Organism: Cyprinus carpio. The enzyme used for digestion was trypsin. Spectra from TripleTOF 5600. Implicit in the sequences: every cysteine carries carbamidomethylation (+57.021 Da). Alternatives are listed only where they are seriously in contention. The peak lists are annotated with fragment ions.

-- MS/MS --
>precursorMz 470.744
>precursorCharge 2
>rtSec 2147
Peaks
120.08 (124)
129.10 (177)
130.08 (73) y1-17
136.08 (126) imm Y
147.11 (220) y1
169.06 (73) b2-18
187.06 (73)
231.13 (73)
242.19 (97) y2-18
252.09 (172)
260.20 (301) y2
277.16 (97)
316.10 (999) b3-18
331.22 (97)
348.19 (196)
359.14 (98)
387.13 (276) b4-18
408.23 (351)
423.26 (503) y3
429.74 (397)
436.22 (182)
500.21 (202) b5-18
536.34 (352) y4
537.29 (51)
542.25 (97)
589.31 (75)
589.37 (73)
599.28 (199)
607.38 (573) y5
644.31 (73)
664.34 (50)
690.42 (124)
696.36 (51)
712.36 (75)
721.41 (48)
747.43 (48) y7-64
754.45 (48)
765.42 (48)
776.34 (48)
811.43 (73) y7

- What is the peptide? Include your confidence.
  #1 EGM(ox)ALYLK [0.99]

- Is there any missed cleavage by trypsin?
  Count: 0.

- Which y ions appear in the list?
  y1, y2, y3, y4, y5 and y7.

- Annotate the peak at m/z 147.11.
  The peak at m/z 147.11 is the ion y1, which here means the last residue (K), charge 1+.